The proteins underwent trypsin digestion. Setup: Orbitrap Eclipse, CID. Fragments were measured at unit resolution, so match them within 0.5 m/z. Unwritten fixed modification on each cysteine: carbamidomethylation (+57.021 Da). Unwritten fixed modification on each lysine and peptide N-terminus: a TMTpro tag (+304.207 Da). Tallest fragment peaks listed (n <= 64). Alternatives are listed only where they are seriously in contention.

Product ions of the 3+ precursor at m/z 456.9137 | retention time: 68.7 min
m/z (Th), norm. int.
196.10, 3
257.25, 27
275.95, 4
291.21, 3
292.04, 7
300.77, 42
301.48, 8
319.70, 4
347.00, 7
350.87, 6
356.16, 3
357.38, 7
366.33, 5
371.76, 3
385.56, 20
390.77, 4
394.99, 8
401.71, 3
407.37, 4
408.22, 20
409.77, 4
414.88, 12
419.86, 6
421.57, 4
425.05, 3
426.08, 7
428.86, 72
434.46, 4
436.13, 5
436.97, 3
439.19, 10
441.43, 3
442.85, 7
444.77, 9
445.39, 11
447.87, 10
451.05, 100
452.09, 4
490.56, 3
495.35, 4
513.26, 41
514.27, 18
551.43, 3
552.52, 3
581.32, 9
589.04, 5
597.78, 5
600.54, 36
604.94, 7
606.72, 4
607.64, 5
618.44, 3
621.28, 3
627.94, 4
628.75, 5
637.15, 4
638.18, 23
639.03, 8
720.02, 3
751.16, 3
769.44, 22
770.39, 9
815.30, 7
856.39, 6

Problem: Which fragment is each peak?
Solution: {"y4(2+)": 257.25, "y5(2+)": 300.77, "y6(2+)": 366.33, "b4(2+) or y7-H2O(2+)": 385.56, "y7(2+)": 394.99, "b5(2+)": 428.86, "p-H2O(3+)": 451.05, "y4": 513.26, "y4 M+1": 514.27, "b2": 581.32, "y5": 600.54, "b3": 638.18, "b3 M+1": 639.03, "b4": 769.44, "b4 M+1": 770.39, "b5": 856.39}

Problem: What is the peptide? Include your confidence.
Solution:
  FEGMSPLQR	0.99

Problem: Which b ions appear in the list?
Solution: b2, b3, b4 and b5.